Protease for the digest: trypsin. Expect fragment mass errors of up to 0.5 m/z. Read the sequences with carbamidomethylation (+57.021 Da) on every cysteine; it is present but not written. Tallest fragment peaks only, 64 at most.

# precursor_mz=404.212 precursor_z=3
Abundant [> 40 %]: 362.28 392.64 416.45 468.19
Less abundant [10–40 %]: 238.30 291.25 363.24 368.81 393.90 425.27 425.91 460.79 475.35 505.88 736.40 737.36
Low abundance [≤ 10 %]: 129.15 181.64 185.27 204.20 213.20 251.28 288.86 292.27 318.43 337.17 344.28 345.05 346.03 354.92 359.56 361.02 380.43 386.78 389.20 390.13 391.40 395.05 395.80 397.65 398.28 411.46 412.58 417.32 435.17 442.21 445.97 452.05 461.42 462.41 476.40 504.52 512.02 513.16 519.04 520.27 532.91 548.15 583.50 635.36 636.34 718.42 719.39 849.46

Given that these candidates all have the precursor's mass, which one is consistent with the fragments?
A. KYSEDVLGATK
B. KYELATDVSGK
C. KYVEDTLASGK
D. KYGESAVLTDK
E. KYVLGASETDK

C; KYVEDTLASGK. b and y ions matched in the spectrum: 3 for A, 9 for B, 19 for C, 9 for D and 8 for E.

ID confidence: confident
Ions assigned: 129.15 y1-18, 204.20 y2, 238.30 y5^2, 288.86 y6^2, 291.25 y3, 344.28 y4-18, 362.28 y4, 363.24 y4+i, 368.81 b6^2, 391.40 b3, 416.45 b7-18^2, 425.27 b7^2, 475.35 y5, 476.40 y5+i, 504.52 b9^2, 520.27 b4, 635.36 b5, 636.34 b5+i, 718.42 b6-18, 736.40 b6, 737.36 b6+i, 849.46 b7